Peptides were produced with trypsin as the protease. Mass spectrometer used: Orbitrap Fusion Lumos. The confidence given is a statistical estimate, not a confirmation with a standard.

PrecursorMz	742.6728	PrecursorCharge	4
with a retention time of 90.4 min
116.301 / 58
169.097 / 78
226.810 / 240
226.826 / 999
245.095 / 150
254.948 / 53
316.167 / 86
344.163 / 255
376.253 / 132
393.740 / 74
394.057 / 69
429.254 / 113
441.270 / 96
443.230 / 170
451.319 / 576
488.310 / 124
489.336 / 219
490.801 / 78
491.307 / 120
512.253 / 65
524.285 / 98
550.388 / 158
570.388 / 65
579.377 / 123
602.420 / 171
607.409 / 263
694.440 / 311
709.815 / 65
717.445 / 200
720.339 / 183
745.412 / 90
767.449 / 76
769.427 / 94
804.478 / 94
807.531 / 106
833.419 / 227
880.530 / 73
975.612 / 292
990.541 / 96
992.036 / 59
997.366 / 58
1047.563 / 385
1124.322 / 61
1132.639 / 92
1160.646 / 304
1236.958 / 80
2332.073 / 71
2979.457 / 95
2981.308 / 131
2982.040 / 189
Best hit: [TMTpro]-AIIDSADGLPM[Oxidation]VVYNIPALSGVK[TMTpro] (confidence 0.99)
PTMs: a TMTpro tag on the N-terminus, oxidation on M11 and a TMTpro tag on K23 | Molecular formula: C122[13C]14H225N27[15N]4O39S | Mass error: -0.9 ppm | Matched intensity: 53% | Bond coverage: 14 of 22 | Precursor neutral mass: 2966.662 Da | Order not shown by the fragments: A6-D7, P10-I16, P17-A18
Labelled peaks:
116.301 / 58 "?"
169.097 / 78 "PA internal"
226.810 / 240 "?"
226.826 / 999 "?"
245.095 / 150 "PM[Oxidation] internal"
254.948 / 53 "?"
316.167 / 86 "?"
344.163 / 255 "PM[Oxidation]V internal"
376.253 / 132 "b1+"
393.740 / 74 "?"
394.057 / 69 "?"
429.254 / 113 "?"
441.270 / 96 "?"
443.230 / 170 "PM[Oxidation]VV internal"
451.319 / 576 "y1+"
488.310 / 124 "y7++"
489.336 / 219 "b2+"
490.801 / 78 "?"
491.307 / 120 "?"
512.253 / 65 "?"
524.285 / 98 "?"
550.388 / 158 "y2+"
570.388 / 65 "?"
579.377 / 123 "?"
602.420 / 171 "b3+"
607.409 / 263 "y3+"
694.440 / 311 "y4+"
709.815 / 65 "?"
717.445 / 200 "b4+"
720.339 / 183 "PM[Oxidation]VVYN internal"
745.412 / 90 "?"
767.449 / 76 "?"
769.427 / 94 "?"
804.478 / 94 "b5+"
807.531 / 106 "y5+"
833.419 / 227 "?"
880.530 / 73 "?"
975.612 / 292 "y7+"
990.541 / 96 "b7+"
992.036 / 59 "?"
997.366 / 58 "?"
1047.563 / 385 "b8+"
1124.322 / 61 "?"
1132.639 / 92 "?"
1160.646 / 304 "b9+"
1236.958 / 80 "?"
2332.073 / 71 "?"
2979.457 / 95 "?"
2981.308 / 131 "?"
2982.040 / 189 "?"